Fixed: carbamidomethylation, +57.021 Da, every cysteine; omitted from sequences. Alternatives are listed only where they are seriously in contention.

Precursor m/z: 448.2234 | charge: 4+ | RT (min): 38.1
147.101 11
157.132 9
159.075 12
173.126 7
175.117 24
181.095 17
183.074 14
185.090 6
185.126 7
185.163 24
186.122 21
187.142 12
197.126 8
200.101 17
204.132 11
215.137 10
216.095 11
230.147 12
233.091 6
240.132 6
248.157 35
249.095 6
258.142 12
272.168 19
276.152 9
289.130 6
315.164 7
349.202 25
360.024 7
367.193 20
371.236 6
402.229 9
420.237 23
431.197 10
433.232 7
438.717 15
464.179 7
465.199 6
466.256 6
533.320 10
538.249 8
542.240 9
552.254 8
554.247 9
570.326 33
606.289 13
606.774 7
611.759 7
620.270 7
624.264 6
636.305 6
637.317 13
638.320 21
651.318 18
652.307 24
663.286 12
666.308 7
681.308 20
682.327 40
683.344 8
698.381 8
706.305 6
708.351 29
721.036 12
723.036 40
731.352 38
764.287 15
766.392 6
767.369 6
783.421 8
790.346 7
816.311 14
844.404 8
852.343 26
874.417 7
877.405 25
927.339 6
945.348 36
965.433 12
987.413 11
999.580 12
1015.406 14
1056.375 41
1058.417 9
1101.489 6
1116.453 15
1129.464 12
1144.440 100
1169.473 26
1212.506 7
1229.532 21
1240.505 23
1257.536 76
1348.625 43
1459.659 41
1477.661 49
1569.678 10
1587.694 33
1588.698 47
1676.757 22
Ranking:
- IAQEHDRDYELATTK	confident, 99%
Modifications: none; Formula: C76H120N22O28; Explained intensity: 31%; Bonds covered: 10 of 14; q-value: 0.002; Measured neutral mass: 1788.864 Da
Ions assigned:
157.132 → a2
185.126 → b2
230.147 → y2-H2O
248.157 → y2
349.202 → y3
402.229 → y4-H2O
420.237 → y4
533.320 → y5
606.289 → y10^2
620.270 → b10-H2O^2
666.308 → y11-NH3^2
965.433 → b8
1229.532 → a10
1240.505 → b10-NH3
1257.536 → b10
1348.625 → y11
1459.659 → y12-H2O
1477.661 → y12
1587.694 → y13-H2O
1588.698 → y13-NH3
1676.757 → y14

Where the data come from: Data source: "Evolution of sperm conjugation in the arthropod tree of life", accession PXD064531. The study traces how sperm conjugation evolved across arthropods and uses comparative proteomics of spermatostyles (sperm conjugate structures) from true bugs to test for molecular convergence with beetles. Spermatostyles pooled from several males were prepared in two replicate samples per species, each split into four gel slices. Sample conditions: organism: Cuerna striata; material: spermatostyles (pooled from several males); extract: SDS-PAGE gel slice, in-gel tryptic digest; fraction: gel slice 3. Enzyme: trypsin. The data come from Orbitrap Fusion Lumos.